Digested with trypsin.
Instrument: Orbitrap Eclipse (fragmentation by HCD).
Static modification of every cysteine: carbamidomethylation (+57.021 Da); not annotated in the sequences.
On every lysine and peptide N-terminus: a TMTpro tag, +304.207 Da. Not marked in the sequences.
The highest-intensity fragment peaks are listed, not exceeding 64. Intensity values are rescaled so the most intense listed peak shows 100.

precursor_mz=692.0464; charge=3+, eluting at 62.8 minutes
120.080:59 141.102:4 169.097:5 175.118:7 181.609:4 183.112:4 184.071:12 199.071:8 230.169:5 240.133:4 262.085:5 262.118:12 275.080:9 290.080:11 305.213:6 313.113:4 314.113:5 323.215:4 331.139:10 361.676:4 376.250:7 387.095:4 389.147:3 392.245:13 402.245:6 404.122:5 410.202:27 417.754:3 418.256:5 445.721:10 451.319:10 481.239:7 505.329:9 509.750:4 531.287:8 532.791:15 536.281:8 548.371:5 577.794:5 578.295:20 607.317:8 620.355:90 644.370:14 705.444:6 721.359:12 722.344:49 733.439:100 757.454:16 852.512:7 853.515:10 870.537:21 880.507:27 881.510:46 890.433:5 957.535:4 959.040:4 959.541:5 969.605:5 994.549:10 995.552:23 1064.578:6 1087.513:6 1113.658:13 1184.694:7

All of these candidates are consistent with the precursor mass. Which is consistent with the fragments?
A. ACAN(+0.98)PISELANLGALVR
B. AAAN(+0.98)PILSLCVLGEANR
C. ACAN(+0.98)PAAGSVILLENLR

It's C: ACAN(+0.98)PAAGSVILLENLR.

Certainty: 0.99
Peaks accounted for: y1 175.118, y3 402.245, y4 531.287, y5 644.370, y6 757.454, y7 870.537, y8 969.605, y10 1113.658, y11 1184.694, b1 376.250, b2 536.281, b3 607.317, b4 722.344, b6 890.433, y7-NH3 853.515, b9-H2O 1087.513, internal PAA 240.133, whole tag 305.213